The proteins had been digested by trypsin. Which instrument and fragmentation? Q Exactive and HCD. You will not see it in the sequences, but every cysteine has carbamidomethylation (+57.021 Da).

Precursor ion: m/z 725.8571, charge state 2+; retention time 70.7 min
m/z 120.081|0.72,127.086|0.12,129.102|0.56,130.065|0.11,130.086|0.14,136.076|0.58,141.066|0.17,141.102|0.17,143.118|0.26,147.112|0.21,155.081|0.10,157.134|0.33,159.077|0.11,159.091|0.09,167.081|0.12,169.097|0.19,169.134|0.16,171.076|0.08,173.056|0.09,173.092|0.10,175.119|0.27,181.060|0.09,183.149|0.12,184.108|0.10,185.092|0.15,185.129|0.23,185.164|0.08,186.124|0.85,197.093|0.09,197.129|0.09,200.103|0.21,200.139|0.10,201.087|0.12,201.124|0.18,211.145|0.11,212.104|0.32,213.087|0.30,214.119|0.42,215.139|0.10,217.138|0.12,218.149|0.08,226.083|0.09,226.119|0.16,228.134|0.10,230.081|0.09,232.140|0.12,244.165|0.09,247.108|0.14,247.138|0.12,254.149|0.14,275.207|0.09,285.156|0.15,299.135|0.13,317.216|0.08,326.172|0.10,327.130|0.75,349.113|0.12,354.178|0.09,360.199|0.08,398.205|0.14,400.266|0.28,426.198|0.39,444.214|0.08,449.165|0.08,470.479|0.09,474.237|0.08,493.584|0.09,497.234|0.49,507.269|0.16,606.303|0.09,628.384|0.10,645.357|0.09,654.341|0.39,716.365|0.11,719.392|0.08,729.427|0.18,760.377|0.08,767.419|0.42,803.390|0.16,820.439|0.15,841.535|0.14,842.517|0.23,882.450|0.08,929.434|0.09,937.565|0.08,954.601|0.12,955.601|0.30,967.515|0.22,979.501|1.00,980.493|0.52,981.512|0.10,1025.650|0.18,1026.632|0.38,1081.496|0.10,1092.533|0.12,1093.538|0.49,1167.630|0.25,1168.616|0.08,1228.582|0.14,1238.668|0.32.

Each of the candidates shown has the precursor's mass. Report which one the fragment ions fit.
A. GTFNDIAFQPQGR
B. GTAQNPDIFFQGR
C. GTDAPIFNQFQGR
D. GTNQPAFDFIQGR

B (GTAQNPDIFFQGR).

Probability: 99%
Explained peaks: F immonium = 120.081, b2-H2O = 141.066, b2 = 159.077, y1 = 175.119, b3-H2O = 212.104, y2 = 232.140, int. PDI = 326.172, int. NPD = 327.130, y3 = 360.199, y4 = 507.269, y5 = 654.341, y6 = 767.419, y7 = 882.450, y8 = 979.501, y9 = 1093.538
Further peaks fit a co-eluting peptide: NVASLFTLSEDKK, 2+, precursor 726.39. Ions: y1 = 147.112, b2 = 214.119, y2 = 275.207, b3 = 285.156, y6 = 719.392, y7 = 820.439, y8 = 967.515, y10 = 1167.630, y11 = 1238.668